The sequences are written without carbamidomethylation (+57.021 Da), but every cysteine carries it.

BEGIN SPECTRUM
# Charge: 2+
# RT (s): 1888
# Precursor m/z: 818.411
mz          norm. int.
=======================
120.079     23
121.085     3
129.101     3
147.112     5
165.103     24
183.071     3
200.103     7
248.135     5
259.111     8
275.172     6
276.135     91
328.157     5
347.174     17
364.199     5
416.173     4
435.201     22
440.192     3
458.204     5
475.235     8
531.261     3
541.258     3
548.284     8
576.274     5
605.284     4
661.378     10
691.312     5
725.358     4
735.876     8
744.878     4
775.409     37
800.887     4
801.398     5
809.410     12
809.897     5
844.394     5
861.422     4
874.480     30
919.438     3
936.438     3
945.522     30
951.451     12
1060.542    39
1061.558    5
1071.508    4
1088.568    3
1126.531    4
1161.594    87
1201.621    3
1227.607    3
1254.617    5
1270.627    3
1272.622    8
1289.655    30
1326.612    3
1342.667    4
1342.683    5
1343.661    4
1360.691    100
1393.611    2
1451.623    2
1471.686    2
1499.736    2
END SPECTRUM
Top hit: FQAQTDAVNLICGAK
Confidence: high, 99%
Other possibilities: none close
Mods: only the fixed ones; Matched intensity: 85%; Backbone bonds with an ion: 13 of 14; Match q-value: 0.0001; Observed mass: 1634.807 Da; Residues the ladder does not order: G13-A14
Fragment matches:
ion	m/z
imm. F	120.079
imm. F iso1	121.085
y_1-H2O	129.101
y_1	147.112
int(QA)	200.103
a_2	248.135
b_2-NH3	259.111
y_3	275.172
b_2	276.135
b_3	347.174
y_4	435.201
b_4-NH3	458.204
b_4	475.235
y_5-NH3	531.261
y_5	548.284
b_5	576.274
y_6	661.378
b_6	691.312
y_14-H2O++	735.876
y_14++	744.878
y_7	775.409
precursor-H2O++	809.410
precursor-NH3++	809.897
b_8-NH3	844.394
b_8	861.422
y_8	874.480
y_9	945.522
y_10	1060.542
b_10-NH3	1071.508
y_11	1161.594
b_11	1201.621
y_12-NH3	1272.622
y_12	1289.655
y_13-H2O	1342.683
b_12-H2O	1343.661
y_13	1360.691
b_14-H2O	1471.686

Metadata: Origin (species): Actinidia chinensis. The sample: material: extracellular vesicles from pollen; treatment: germinated pollen; medium: germination medium (10% sucrose, boric acid, calcium nitrate). The digesting enzyme was trypsin. Which instrument? TripleTOF 6600.